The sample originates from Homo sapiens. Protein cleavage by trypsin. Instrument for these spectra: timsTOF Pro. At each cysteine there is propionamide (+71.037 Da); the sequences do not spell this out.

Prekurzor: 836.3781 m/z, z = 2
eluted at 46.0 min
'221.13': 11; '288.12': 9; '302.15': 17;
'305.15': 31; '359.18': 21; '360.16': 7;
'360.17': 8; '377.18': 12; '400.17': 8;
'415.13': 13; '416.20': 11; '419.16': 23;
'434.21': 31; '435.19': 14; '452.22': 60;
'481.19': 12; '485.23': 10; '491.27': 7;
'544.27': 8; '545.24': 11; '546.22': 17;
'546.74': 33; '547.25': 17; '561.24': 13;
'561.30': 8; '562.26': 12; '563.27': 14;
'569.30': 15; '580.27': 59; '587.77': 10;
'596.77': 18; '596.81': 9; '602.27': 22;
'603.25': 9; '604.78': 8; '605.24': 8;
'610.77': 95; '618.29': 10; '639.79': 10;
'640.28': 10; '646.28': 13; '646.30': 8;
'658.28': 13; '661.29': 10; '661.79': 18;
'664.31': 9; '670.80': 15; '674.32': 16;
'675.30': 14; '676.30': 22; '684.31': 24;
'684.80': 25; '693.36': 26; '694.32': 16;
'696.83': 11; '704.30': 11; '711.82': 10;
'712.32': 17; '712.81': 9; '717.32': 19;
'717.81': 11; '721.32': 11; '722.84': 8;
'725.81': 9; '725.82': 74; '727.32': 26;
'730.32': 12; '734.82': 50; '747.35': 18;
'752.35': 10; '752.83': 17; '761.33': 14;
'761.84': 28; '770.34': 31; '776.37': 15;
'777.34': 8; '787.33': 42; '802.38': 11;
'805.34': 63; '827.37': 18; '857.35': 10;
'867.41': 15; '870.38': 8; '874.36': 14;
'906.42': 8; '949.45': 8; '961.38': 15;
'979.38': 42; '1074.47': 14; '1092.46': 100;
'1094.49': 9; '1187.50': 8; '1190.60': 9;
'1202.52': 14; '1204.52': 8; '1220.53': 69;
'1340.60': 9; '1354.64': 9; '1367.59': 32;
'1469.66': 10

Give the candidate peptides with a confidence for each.
EGMTKEECLQFTAN
Confidence in the match: 99%

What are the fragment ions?
288.12 (y3-NH3); 305.15 (y3); 377.18 (int(QFT)); 416.20 (int(CLQ)); 419.16 (b4); 434.21 (y4-H2O); 435.19 (y4-NH3); 452.22 (y4); 481.19 (b8-H2O^2); 545.24 (int(ECLQ)); 546.22 (int(EECL)); 546.74 (b9^2); 547.25 (b5); 561.24 (int(KEEC)); 562.26 (y5-H2O); 563.27 (int(CLQF)); 580.27 (y5); 610.77 (b10^2); 618.29 (y10-H2O^2); 658.28 (b6-H2O); 675.30 (b11-H2O^2); 676.30 (b6); 684.31 (b11^2); 684.80 (b11^2+i); 693.36 (y6); 725.82 (b12-H2O^2); 734.82 (b12^2); 761.33 (b13-H2O^2); 761.84 (b13-NH3^2); 770.34 (b13^2); 777.34 (a7); 787.33 (b7-H2O); 805.34 (b7); 827.37 (prec-H2O^2); 867.41 (y7); 961.38 (b8-H2O); 979.38 (b8); 1074.47 (b9-H2O); 1092.46 (b9); 1202.52 (b10-H2O); 1220.53 (b10); 1354.64 (y11); 1367.59 (b11)

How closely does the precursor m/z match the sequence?
A theoretical m/z of 836.3713 puts the error at +8.2 ppm.

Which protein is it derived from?
Proteasome subunit beta type-6 (PSMB6, P28072), residues 179 to 192.

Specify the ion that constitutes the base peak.
At m/z 1092.46: b9, corresponding to the first 9 residues (EGMTKEECL), charge 1+.